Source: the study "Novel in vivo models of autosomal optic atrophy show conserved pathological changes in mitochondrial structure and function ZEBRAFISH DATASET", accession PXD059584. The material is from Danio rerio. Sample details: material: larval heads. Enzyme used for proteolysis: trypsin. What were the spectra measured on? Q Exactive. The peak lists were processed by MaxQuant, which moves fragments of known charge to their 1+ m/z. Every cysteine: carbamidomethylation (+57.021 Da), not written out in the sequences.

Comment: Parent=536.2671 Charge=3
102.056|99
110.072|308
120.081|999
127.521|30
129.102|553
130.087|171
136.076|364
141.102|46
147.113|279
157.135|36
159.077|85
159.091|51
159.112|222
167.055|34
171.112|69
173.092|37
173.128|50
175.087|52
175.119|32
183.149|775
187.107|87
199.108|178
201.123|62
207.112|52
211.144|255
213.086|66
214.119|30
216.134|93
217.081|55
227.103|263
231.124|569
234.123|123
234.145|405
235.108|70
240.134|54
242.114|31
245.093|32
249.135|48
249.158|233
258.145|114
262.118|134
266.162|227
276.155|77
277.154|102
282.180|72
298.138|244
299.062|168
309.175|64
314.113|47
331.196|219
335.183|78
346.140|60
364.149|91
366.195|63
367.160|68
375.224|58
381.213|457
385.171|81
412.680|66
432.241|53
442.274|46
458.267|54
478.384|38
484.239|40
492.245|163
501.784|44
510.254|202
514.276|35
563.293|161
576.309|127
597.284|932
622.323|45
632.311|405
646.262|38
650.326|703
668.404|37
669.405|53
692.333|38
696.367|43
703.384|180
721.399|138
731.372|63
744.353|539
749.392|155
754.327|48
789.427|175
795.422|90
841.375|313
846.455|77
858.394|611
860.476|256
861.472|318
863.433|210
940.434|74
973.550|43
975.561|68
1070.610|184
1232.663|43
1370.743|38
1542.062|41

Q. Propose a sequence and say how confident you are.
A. KHPEASVNFSEFSK, firm

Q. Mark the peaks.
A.
102.056 → Imm-E
110.072 → Imm-H
120.081 → Imm-F
129.102 → y1-H2O
130.087 → y1-NH3
147.113 → y1
159.077 → int(AS)
159.112 → int(SV-CO)
187.107 → int(SV)
199.108 → int(PE-CO)
207.112 → int(FS-CO)
214.119 → int(VN)
216.134 → y2-H2O
217.081 → int(SE)
227.103 → int(PE)
234.123 → int(NF-CO)
234.145 → y2
235.108 → int(FS)
240.134 → int(ASV-H2O)
249.135 → b2-NH3
258.145 → int(ASV)
262.118 → int(NF)
266.162 → b2
298.138 → int(PEA)
346.140 → int(FSE-H2O)
364.149 → int(FSE)
366.195 → b7-H2O++
381.213 → y3
385.171 → int(PEAS)
484.239 → int(PEASV)
492.245 → y4-H2O
510.254 → y4
563.293 → b5
597.284 → y5
632.311 → b6-H2O
650.326 → b6
721.399 → a7
731.372 → b7-H2O
744.353 → y6
749.392 → b7
841.375 → y7-NH3
858.394 → y7
863.433 → b8
940.434 → y8-NH3

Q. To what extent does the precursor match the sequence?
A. The deviation from the calculated m/z of 536.2669 is +0.5 ppm.